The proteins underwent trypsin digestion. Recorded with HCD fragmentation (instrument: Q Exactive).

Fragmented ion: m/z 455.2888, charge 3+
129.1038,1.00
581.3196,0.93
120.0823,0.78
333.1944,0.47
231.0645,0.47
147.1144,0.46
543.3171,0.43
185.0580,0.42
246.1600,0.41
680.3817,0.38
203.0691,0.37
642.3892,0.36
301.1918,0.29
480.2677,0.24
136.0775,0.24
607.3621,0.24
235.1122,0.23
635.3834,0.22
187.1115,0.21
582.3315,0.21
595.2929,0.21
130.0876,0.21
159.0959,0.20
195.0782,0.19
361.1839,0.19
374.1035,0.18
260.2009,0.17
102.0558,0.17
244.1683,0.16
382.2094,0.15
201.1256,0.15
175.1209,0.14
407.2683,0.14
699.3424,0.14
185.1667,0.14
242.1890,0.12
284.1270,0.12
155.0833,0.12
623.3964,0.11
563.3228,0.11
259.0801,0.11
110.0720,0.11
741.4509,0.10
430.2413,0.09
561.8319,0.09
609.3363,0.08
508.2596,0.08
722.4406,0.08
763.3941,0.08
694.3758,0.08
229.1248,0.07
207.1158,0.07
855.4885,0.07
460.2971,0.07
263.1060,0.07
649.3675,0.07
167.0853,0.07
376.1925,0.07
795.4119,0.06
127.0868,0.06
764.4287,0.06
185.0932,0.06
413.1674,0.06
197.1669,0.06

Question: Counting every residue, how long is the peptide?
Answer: Residues: 13.

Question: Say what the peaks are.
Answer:
147.1144: y1
244.1683: y2
301.1918: y3
430.2413: y4
543.3171: y5
642.3892: y6
741.4509: y7
855.4885: y8
561.8319: y11^2
242.1890: b2
623.3964: b6
129.1038: y1-18
130.0876: y1-17
102.0558: immonium E

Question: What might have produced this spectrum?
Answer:
#1 LKPGLNVVLEGPK (prob. 0.99)

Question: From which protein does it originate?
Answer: Probable rRNA-processing protein EBP2 (EBNA1BP2, Q99848), residues 32 to 44.